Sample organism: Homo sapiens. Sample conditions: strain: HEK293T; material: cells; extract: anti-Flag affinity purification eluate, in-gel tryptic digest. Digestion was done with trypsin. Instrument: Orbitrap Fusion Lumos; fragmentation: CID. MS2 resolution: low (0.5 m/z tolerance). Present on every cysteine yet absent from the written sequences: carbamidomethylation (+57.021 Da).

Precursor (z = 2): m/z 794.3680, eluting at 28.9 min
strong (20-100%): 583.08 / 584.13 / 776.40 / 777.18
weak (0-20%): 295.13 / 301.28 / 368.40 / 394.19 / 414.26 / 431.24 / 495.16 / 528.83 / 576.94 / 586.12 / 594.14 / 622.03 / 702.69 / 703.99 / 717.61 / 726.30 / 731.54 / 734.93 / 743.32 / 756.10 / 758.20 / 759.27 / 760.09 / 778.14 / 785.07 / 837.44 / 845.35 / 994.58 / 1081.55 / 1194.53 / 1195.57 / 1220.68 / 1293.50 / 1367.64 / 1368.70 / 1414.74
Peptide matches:
  NEGIDLTHNPEFTT	confident
Elemental formula: C68H102N18O26; Theoretical neutral mass: 1586.7213 Da; Precursor error: +0.1 ppm; Explained intensity: 23%; Backbone bonds with an ion: 7 of 13; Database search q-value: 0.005; Protein match: Lysine--tRNA ligase (KARS1, Q15046); Location: 324-337; Species: Homo sapiens; Neutral mass: 1586.721 Da; Specificity: one end was not made by the enzyme; Stretches of unproven order: N1-G3, D5-T7, H8-N9, P10-E11
Peak assignments:
| m/z | ion |
|---|---|
| 368.40 | y3 |
| 594.14 | y5 |
| 845.35 | y7 |
| 301.28 | b3 |
| 414.26 | b4 |
| 743.32 | b7 |
| 994.58 | b9 |
| 1220.68 | b11 |
| 1367.64 | b12 |
| 734.93 | b13 2+ |
| 726.30 | b7-NH3 |
| 1368.70 | b12 isotope |